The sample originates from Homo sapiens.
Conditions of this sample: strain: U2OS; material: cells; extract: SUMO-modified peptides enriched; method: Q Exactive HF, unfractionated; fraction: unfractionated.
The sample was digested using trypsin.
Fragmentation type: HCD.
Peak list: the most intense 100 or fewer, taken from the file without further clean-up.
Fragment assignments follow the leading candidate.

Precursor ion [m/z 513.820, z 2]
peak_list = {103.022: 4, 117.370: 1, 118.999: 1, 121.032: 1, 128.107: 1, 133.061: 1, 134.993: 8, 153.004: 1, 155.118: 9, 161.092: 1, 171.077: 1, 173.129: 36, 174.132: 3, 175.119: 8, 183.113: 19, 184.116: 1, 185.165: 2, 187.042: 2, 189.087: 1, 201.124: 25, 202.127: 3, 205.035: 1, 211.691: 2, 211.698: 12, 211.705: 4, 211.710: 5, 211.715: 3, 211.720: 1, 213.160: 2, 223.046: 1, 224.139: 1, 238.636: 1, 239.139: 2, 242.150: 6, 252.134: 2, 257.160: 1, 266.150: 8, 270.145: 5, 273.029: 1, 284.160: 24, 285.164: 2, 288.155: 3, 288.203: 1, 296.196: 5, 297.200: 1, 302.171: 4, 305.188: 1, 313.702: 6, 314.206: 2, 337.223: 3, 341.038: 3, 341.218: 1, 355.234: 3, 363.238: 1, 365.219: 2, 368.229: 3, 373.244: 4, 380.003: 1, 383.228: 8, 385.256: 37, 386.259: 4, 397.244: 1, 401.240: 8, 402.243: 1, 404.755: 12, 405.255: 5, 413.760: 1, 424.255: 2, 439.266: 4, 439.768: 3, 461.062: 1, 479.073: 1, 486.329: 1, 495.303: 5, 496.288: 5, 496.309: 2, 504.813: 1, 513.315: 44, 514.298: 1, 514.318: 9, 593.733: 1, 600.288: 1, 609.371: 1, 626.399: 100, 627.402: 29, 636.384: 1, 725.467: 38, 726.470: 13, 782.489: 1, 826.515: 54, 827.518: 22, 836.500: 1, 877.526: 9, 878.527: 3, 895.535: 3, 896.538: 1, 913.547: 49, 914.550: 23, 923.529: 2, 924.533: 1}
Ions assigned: 626.399 -> y5, 826.515 -> y7, 913.547 -> y8, 725.467 -> y6, 385.256 -> y3, 173.129 -> a2, 627.402 -> y5 isotope, 201.124 -> b2, 284.160 -> b3-H2O, 914.550 -> y8 isotope, 827.518 -> y7 isotope, 183.113 -> b2-H2O, 726.470 -> y6 isotope, 404.755 -> y7-H2O++, 175.119 -> y1, 383.228 -> b4-H2O, 401.240 -> b4, 242.150 -> int IQ, 313.702 -> y5++, 270.145 -> int STV-H2O, 495.303 -> y4-H2O, 296.196 -> int TVI-H2O, 405.255 -> y7-H2O++ isotope, 496.288 -> y4-NH3, 373.244 -> a4, 386.259 -> y3 isotope, 302.171 -> b3, 895.535 -> y8-H2O, 368.229 -> y3-NH3, 288.155 -> int STV, 202.127 -> b2 isotope, 174.132 -> a2 isotope, 213.160 -> int VI, 314.206 -> int TVI, 285.164 -> b3-H2O isotope, 496.309 -> y4-H2O isotope, 185.165 -> int VI-CO, 171.077 -> int ST-H2O, 363.238 -> y6++, 609.371 -> y5-NH3, 413.760 -> y7++, 504.813 -> precursor-H2O++, 305.188 -> y5-NH3++, 896.538 -> y8-H2O isotope, 297.200 -> int TVI-H2O isotope, 341.218 -> int VIQ, 161.092 -> int ST-CO, 257.160 -> y4++, 288.203 -> y2, 189.087 -> int ST, 184.116 -> b2-H2O isotope, 402.243 -> b4 isotope
Sequence: ISTVIQPLR
Posterior probability: 0.99
Competing matches: none
Modifications: none | Molecular formula: C46H83N13O13 | Calculated mass: 1025.6233 Da | Explained intensity: 78% | Cleavages seen: 8 of 8 | Source protein: E3 ubiquitin-protein ligase Arkadia (RNF111, Q6ZNA4) | Location: 368-376 | Species: Homo sapiens | Observed mass: 1025.625 Da